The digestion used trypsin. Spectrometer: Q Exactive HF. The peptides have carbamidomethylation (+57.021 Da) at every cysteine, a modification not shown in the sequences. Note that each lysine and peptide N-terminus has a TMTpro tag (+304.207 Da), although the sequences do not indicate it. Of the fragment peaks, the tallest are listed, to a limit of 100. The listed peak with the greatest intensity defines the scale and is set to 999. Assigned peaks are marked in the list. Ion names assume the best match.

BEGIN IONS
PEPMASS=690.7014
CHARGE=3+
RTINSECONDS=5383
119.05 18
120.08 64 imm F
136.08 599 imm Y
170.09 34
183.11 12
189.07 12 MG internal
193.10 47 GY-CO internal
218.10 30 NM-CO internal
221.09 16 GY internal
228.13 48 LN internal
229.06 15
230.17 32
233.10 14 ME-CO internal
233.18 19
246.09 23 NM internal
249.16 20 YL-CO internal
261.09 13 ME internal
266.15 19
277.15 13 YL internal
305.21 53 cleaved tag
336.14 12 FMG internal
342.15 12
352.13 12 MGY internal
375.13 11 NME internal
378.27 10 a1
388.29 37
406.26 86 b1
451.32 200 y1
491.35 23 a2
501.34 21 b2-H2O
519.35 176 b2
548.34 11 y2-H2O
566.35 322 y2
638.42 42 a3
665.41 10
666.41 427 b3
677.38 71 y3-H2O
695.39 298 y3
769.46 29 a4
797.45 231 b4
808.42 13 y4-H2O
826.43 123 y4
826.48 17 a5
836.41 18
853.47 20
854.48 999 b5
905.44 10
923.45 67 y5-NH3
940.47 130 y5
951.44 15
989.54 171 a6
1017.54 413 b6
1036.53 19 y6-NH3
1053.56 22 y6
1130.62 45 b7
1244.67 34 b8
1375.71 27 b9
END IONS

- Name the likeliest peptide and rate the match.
    TIFMGYLNMEDK [confident]